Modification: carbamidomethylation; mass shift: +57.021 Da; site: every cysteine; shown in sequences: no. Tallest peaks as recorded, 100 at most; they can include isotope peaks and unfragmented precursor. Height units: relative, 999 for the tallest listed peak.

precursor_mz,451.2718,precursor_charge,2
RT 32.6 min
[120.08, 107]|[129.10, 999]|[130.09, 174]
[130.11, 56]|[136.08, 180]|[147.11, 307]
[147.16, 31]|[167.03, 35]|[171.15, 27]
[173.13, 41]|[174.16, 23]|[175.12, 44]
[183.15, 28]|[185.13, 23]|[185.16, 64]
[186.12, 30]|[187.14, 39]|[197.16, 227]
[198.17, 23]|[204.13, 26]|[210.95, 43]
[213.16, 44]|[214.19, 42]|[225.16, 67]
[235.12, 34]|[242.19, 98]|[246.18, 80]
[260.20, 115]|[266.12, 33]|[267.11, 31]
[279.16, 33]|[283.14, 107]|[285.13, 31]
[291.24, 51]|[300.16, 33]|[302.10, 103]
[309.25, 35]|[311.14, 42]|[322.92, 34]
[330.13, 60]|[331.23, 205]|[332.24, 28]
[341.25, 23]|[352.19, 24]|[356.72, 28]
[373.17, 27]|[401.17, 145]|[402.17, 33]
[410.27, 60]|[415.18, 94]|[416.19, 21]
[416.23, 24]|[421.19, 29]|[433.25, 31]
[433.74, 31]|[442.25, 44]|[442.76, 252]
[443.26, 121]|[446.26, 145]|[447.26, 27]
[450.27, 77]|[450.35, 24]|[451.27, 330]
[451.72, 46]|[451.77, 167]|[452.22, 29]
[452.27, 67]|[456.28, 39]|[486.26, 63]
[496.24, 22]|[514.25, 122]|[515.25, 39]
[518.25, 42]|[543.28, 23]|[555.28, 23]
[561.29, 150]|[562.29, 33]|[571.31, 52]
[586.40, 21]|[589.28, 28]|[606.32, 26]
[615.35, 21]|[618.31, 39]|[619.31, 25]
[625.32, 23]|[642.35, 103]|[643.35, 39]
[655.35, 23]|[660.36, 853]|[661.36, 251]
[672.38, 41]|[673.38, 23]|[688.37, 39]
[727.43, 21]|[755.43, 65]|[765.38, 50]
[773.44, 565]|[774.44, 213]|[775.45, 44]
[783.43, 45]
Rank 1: KIVDDALK
ID confidence: confident
PTMs: none
Molecular formula: C40H72N10O13
Error: +1.1 ppm
Bond coverage: 7 of 7
Observed mass: 900.529 Da
Order not shown by the fragments: none
Ions assigned: [(129.10, "y1-H2O"), (130.09, "y1-NH3"), (130.11, "y1-H2O 13C"), (147.11, "y1"), (185.13, "internal AL"), (185.16, "internal IV-CO"), (213.16, "internal IV"), (214.19, "a2"), (225.16, "b2-NH3"), (242.19, "b2"), (260.20, "y2"), (300.16, "internal DAL"), (302.10, "internal DDA"), (330.13, "internal VDD"), (331.23, "y3"), (332.24, "y3 13C"), (341.25, "b3"), (401.17, "internal VDDA"), (402.17, "internal VDDA 13C"), (415.18, "internal DDAL"), (416.19, "internal DDAL 13C"), (442.76, "prec-NH3(2+)"), (443.26, "prec-NH3(2+) 13C"), (446.26, "y4"), (447.26, "y4 13C"), (451.27, "prec(2+)"), (451.77, "prec(2+) 13C"), (452.27, "prec(2+) 13C2"), (456.28, "b4"), (543.28, "y5-H2O"), (561.29, "y5"), (562.29, "y5 13C"), (571.31, "b5"), (625.32, "b6-NH3"), (642.35, "b6"), (643.35, "b6 13C"), (660.36, "y6"), (661.36, "y6 13C"), (727.43, "a7"), (755.43, "b7"), (773.44, "y7"), (774.44, "y7 13C"), (775.45, "y7 13C2")]

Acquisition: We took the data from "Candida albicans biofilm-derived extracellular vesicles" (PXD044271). Species of origin: Candida albicans. Proteomic identification of proteins carried by extracellular vesicles isolated from 48-h biofilms of Candida albicans, used to study the vesicles' roles in caspofungin tolerance, biofilm detachment and proteolytic activity. The deposited run covers vesicles from strain SC5314. The peptides result from digestion with trypsin. The spectra were recorded on Q Exactive HF.